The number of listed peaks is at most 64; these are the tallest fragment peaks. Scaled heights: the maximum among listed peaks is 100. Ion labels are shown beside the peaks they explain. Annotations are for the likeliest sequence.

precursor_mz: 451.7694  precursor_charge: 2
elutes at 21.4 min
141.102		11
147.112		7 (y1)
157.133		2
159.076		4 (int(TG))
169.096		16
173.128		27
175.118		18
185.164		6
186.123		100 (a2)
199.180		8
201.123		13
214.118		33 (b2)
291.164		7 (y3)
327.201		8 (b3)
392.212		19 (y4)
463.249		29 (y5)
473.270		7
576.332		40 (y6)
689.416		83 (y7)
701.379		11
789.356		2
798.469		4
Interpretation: NVIIATGSK (99%)
Modified residues: none; Calculated mass: 901.5233 Da; Mass error: +1.1 ppm; Intensity explained: 73%; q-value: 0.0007; Order not shown by the fragments: N1-V2, G7-S8

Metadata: The digest was prepared with trypsin. Spectra from Q Exactive.